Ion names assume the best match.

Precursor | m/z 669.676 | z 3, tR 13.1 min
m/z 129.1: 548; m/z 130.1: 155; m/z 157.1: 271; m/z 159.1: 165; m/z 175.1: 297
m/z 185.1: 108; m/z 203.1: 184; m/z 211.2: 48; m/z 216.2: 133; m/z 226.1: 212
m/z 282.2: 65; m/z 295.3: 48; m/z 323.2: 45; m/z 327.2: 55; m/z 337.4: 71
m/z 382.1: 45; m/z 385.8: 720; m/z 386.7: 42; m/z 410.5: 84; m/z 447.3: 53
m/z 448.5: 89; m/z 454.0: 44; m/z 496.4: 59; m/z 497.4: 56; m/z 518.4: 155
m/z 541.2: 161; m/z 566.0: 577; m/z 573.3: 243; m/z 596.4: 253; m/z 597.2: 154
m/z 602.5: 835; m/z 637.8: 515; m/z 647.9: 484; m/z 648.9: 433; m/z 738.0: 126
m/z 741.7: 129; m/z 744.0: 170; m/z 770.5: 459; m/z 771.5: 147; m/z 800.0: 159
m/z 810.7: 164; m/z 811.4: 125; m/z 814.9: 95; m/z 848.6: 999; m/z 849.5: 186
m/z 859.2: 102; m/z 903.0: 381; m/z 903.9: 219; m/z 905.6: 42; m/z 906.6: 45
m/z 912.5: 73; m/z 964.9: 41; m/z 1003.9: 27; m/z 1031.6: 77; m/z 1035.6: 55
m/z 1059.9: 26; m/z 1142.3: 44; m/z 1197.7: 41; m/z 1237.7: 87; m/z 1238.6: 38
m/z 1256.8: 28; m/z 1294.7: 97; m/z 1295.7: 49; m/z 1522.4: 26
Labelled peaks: 175.1 is y1, 337.4 is y6++, 770.5 is y7, 385.8 is y7++, 1197.7 is y12, 1294.7 is y13, 647.9 is y13++, 541.2 is y16+++, 903.0 is y18++, 602.5 is y18+++, 203.1 is b2, 1237.7 is b13, 157.1 is y1-H2O, 185.1 is b2-H2O, 282.2 is b3-H2O, 814.9 is b17-H2O++, 810.7 is b8 or y16++, 771.5 is y7 M+1, 1238.6 is b13 M+1, 1295.7 is y13 M+1
Putative peptide: TTPSPKTPPGSGEPPKSGER
Confidence in the match: firm, 99%
Molecular formula: C85H139N25O31
Calculated monoisotopic mass: 2006.0069 Da
Intensity explained: 41%
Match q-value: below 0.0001
Taxon: Mus musculus
Observed mass: 2006.006 Da
Residues whose order the peaks leave open: P3-S4, P5-T7, P9-E13, P15-E19

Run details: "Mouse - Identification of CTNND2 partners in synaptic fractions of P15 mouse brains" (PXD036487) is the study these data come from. Sample: Mus musculus. The sample: strain: Swiss; material: brain synaptic membrane fraction; time: postnatal day 15. Cleavage enzyme: trypsin. Spectra from Orbitrap Fusion, fragmentation method HCD. Expect fragment mass errors of up to 0.5 m/z.